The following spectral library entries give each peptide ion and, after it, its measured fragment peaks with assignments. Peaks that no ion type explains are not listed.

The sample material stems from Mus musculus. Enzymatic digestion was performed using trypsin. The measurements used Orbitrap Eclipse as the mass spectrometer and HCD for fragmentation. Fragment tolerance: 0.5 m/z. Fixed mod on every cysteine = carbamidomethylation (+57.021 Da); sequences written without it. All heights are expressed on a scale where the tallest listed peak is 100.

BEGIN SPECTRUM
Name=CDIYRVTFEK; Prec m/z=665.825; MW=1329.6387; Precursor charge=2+
# m/z | Height | annotation
258.16 | 27 | y2-H2O or b2-H2O
276.07 | 67 | b2 or y2
389.25 | 8 | b3
405.13 | 8 | y3-H2O
423.22 | 34 | y3
507.30 | 8 | y4-NH3
534.25 | 13 | b4-H2O
552.32 | 8 | b4
623.34 | 18 | y5
656.99 | 28 | prec-H2O++
779.56 | 62 | y6
908.51 | 100 | b7
909.35 | 11 | b7 isotope
942.51 | 98 | y7
943.42 | 11 | y7 isotope
1055.54 | 62 | y8
END SPECTRUM
Chance of being right: 95%

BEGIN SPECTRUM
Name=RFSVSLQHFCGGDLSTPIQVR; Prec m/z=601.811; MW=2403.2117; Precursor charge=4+
# m/z | Height | annotation
306.81 | 42 | y5++
357.19 | 4 | y6++
402.17 | 9 | y3
478.29 | 4 | b8++
515.33 | 10 | y4
516.52 | 2 | y4 isotope
612.42 | 55 | y5
613.53 | 11 | y5 isotope
632.07 | 9 | b10++
688.94 | 9 | b12++
713.42 | 7 | y6
746.56 | 100 | b13++
802.85 | 13 | b14++
818.39 | 8 | b7
819.28 | 4 | b7 isotope
837.36 | 29 | b15-H2O++
846.45 | 10 | b15++
955.50 | 5 | b8
END SPECTRUM
Chance of being right: 99%

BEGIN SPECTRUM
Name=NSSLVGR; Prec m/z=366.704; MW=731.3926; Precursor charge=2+
# m/z | Height | annotation
185.11 | 20 | b2-NH3
202.12 | 22 | b2
215.17 | 19 | y2-NH3
232.16 | 44 | y2
271.10 | 24 | b3-H2O
272.13 | 25 | b3-NH3
331.25 | 93 | y3
444.28 | 69 | y4
531.35 | 100 | y5
532.50 | 12 | y5 isotope
618.43 | 61 | y6
619.38 | 23 | y6 isotope
END SPECTRUM
Chance of being right: 99%

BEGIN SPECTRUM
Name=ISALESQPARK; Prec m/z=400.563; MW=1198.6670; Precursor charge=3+
# m/z | Height | annotation
183.11 | 14 | b2-H2O
201.16 | 22 | b2
272.08 | 27 | b3
286.15 | 11 | y2-NH3
365.27 | 9 | b7++
374.25 | 8 | y3
408.36 | 17 | y7++
464.99 | 39 | y8++
471.28 | 100 | y4
472.38 | 19 | y4 isotope
500.44 | 20 | y9++
543.92 | 51 | y10++
599.31 | 18 | y5
600.35 | 8 | y5 isotope
601.37 | 12 | b6
686.43 | 70 | y6
687.46 | 34 | y6 isotope
815.42 | 66 | y7
816.38 | 21 | y7 isotope
928.50 | 23 | y8
END SPECTRUM
Chance of being right: 99%

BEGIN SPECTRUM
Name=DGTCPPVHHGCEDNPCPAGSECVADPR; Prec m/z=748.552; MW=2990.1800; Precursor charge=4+
# m/z | Height | annotation
272.23 | 100 | y2
387.11 | 6 | y3
434.24 | 7 | b4
557.23 | 6 | y5
731.66 | 22 | b13++
779.82 | 13 | b14-H2O++
789.22 | 62 | b14++
887.22 | 9 | y16++
917.69 | 56 | b16++
990.47 | 18 | y9
991.51 | 6 | y9 isotope
1001.46 | 13 | b9 or b18++
1061.35 | 8 | y10
END SPECTRUM
Chance of being right: 99%